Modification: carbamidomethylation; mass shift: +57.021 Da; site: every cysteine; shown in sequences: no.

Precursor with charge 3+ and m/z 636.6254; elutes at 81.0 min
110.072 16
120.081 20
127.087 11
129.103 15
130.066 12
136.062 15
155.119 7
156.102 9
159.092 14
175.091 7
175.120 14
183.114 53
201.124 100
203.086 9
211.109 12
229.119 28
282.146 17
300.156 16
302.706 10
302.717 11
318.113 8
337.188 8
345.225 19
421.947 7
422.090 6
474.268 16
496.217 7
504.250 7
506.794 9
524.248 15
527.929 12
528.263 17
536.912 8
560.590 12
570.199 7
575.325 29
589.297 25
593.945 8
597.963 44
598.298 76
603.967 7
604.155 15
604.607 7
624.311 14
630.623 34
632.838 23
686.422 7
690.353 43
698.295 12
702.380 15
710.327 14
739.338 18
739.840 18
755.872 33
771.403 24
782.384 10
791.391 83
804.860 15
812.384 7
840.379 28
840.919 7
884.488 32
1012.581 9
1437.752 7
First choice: EVAMDDHKLS[Phospho]LDELGR (secure)
Mods: phosphorylation on S10 | Formula: C76H127N22O31PS | Backbone bonds with an ion: 9 of 15 | Protein match: Sodium/potassium-transporting ATPase subunit alpha-2 (ATP1A2, P50993) | Location: 36-51
Explained peaks:
- a2, 201.124
- y14-H3PO4 2+, 791.391
- y12-H3PO4 2+, 690.353
- p-H2O 3+, 630.623
- y13-H3PO4 2+, 755.872
- y8-H3PO4, 884.488
- y10-H3PO4 2+, 575.325
- b2, 229.119
- y14 2+, 840.379
- y5, 589.297
- y7-H3PO4, 771.403
- y11-H3PO4 2+, 632.838
- y3, 345.225
- y12 2+ iso1, 739.840
- y12 2+, 739.338
- b3-H2O, 282.146
- imm(H), 110.072
- y4, 474.268
- b3, 300.156
- y6, 702.380
- y13 2+, 804.860
- y1, 175.120
- y10 2+, 624.311
- b2-H2O, 211.109
- y14 3+, 560.590
- y9-H3PO4, 1012.581
- int(AM), 203.086
- y9-H3PO4 2+, 506.794
- y13 3+, 536.912
- int(AMD), 318.113
- int(DDHK), 496.217
- y15-H3PO4 2+, 840.919
- int(AM-CO), 175.091
- p-H3PO4 3+, 603.967

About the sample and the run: The sample was obtained from Homo sapiens. Sample conditions: material: brain tissue, perirhinal cortex; clinical group: Alzheimer's disease (Braak stage III-IV); extract: Fe(III)-IMAC phosphopeptide enrichment. Protein cleavage by trypsin. Acquired on Q Exactive HF with HCD.